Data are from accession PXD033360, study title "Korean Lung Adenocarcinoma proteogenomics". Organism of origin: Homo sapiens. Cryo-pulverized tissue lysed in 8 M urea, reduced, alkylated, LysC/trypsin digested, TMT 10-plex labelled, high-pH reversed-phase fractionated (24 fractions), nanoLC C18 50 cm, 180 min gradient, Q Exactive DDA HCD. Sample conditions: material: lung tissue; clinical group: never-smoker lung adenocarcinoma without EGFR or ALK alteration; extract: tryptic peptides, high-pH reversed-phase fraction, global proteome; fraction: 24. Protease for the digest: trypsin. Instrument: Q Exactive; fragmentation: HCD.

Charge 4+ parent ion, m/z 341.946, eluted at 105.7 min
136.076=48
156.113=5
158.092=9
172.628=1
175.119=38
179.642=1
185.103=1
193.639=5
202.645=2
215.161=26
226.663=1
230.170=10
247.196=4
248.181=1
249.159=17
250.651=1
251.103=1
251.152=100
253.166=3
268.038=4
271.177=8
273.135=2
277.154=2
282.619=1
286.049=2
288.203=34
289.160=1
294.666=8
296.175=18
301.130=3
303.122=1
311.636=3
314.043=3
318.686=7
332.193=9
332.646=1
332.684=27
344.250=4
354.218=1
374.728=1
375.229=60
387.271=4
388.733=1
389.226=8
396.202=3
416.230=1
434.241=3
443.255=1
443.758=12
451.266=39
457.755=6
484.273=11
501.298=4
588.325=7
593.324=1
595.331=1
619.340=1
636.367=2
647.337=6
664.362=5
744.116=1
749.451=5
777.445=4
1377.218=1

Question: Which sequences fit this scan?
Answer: {"(+229.16)-RDYLHYIR": "99%"}

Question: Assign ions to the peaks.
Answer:
mz,ion
136.076,immonium Y
158.092,y1-NH3
175.119,y1
193.639,b1++
230.170,cleaved tag
249.159,YL-CO internal
251.152,b2++
271.177,y2-NH3
273.135,HY-CO internal
277.154,YL internal
288.203,y2
294.666,y4++
301.130,HY internal
332.684,b3++
389.226,b4++
434.241,y3-NH3
451.266,y3
457.755,b5++
484.273,b2-NH3
501.298,b2
588.325,y4
636.367,a3
647.337,b3-NH3
664.362,b3
749.451,a4
777.445,b4